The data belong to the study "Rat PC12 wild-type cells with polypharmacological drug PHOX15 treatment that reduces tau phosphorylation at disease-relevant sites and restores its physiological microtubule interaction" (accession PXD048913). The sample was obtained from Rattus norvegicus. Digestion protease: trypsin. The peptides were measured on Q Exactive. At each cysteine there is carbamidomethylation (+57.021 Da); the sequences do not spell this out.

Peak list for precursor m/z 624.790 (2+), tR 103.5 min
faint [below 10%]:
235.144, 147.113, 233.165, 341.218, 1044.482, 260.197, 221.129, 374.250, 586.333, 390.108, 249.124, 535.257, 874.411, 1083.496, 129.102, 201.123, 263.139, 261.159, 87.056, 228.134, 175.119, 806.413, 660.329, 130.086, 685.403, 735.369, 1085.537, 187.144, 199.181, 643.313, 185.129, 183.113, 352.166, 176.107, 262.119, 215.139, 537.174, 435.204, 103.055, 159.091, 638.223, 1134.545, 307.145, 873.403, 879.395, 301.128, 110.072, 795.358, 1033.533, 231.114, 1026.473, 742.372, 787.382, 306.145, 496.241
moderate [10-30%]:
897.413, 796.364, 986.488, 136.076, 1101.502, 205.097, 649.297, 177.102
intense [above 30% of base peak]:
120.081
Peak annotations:
y1 +K: 147.113
y2 +I: 260.197
y4 +CD: 535.257
y5 +N: 649.297
y6 +F: 796.364
y7 +T: 897.413
y8 +F: 1044.482
y9 +G: 1101.502
b2 +FG: 205.097
b3 +F: 352.166
y1-H2O: 129.102
y1-NH3: 130.086
y7-H2O: 879.395
y8-H2O: 1026.473
y9-H2O: 1083.496
b4-H2O: 435.204
a2: 177.102
FT-CO internal: 221.129
FT-H2O internal: 231.114
FT internal: 249.124
FN internal: 262.119
GFT internal: 306.145
NCD internal: 390.108
FNCD internal: 537.174
imm N: 87.056
imm F: 120.081
Peptide call: FGFTFNCDIK
Reliability: near certain
Calculated monoisotopic mass: 1247.5645 Da | Residues whose order the peaks leave open: C7-D8